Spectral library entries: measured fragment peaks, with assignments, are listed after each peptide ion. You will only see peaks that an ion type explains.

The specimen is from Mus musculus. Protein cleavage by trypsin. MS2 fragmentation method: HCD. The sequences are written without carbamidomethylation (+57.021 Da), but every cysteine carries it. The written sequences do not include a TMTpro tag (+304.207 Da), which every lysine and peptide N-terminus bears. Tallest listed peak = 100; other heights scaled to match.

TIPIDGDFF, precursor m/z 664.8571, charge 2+
120.081 | 81 <imm F>
166.086 | 9 <y1+>
173.056 | 6 <internal DG>
183.149 | 13 <internal IP-CO>
211.144 | 8 <internal IP>
288.083 | 12 <internal DGD>
313.155 | 6 <y2+>
326.172 | 11 <internal PID>
406.263 | 41 <b1+>
491.352 | 11 <a2+>
498.220 | 14 <internal PIDGD>
501.336 | 16 <b2-H2O+>
519.347 | 100 <b2+>
701.493 | 8 <a4+>
729.485 | 18 <b4+>
844.511 | 10 <b5+>
1016.559 | 27 <b7+>
Probability correct: 99%

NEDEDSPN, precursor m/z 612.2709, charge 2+
213.087 | 11 <y2-NH3+>
230.114 | 100 <y2+>
317.146 | 5 <y3+>
548.299 | 5 <b2+>
663.327 | 23 <b3+>
792.372 | 10 <b4+>
907.397 | 45 <b5+>
966.434 | 10 <a6+>
976.414 | 8 <b6-H2O+>
994.429 | 20 <b6+>
Probability correct: 95%